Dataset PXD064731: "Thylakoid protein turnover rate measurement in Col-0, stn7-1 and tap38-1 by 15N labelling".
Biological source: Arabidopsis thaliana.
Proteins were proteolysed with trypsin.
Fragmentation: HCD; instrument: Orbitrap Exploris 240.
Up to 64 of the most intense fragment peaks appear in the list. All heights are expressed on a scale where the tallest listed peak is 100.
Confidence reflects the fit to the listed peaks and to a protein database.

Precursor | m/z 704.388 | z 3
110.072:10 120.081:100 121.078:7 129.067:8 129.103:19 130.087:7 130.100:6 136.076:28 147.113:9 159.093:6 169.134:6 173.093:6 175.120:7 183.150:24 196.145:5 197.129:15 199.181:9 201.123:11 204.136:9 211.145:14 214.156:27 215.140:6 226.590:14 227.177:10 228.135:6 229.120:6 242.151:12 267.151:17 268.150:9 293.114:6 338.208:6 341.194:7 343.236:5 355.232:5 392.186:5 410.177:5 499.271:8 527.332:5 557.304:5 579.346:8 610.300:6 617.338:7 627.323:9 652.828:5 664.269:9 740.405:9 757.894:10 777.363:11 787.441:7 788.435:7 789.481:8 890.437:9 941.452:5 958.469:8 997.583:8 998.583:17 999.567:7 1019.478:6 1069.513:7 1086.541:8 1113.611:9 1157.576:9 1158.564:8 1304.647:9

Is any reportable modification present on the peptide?
The answer is yes: dioxidation on W11.

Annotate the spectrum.
y1 = 147.113; y2 = 204.136; y3 = 341.194; y5 = 499.271; y6 = 627.323; y7 = 740.405; y8 = 958.469; y9 = 1086.541; y10 = 1157.576; y11 = 1304.647; y11²⁺ = 652.828; y13²⁺ = 757.894; b2 = 242.151; b3 = 355.232; y1-H2O = 129.103; y1-NH3 = 130.087; y6-NH3 = 610.300; y8-NH3 = 941.452; y9-NH3 = 1069.513; b3-NH3 = 338.208; b5-H2O = 579.346; b7-H2O = 789.481; a2 = 214.156; int. PI-CO = 183.150; int. IL-CO = 199.181; int. PI = 211.145; int. IL = 227.177; imm(H) = 110.072; imm(F) = 120.081; imm(W) = 159.093

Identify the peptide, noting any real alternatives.
QILIEPIFAQW(diox)IQSAHGK (highly likely)